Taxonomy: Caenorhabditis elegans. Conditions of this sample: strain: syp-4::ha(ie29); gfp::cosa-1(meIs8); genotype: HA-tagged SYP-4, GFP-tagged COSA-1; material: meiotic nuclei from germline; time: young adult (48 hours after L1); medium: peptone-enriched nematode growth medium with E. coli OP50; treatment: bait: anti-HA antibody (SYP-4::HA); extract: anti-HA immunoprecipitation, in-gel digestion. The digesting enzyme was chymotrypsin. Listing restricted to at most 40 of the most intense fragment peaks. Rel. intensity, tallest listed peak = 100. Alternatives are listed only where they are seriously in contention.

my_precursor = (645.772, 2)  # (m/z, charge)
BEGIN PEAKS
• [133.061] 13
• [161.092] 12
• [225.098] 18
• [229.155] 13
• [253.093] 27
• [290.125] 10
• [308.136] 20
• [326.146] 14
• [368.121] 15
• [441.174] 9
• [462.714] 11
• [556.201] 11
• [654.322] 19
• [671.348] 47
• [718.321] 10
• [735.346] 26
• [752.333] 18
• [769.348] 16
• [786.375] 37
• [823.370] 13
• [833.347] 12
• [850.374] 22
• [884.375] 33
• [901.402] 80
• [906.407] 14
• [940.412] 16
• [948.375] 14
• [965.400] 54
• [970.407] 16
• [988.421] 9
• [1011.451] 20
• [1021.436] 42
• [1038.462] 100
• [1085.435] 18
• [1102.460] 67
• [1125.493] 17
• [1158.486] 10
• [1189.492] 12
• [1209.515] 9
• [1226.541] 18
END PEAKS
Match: TSHDDLRDAM[Oxidation]N
Certainty: very strong
Not ruled out: n/a
Molecular formula: C49H79N17O22S | Explained intensity: 70% | Bond coverage: 8 of 10 | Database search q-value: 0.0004 | Protein match: Probable splicing factor, arginine/serine-rich 2 (rsp-2, Q23120) | Measured neutral mass: 1289.529 Da | Specificity: one end was not made by the enzyme | Order not fixed by the main ion series: L6-D8
Assigned peaks: y1 = 133.061 | a2 = 161.092 | b3-H2O = 308.136 | b3 = 326.146 | internal HDD = 368.121 | b4 = 441.174 | b5 = 556.201 | y6-CH4SO = 671.348 | y6-NH3 = 718.321 | y6 = 735.346 | y7-CH4SO = 786.375 | y7-NH3 = 833.347 | y7 = 850.374 | y8-CH4SO = 901.402 | b8 = 940.412 | y8-NH3 = 948.375 | y8 = 965.400 | b9 = 1011.451 | y9-CH4SO = 1038.462 | y9-NH3 = 1085.435 | y9 = 1102.460 | y10-CH4SO = 1125.493 | b10 = 1158.486 | y10 = 1189.492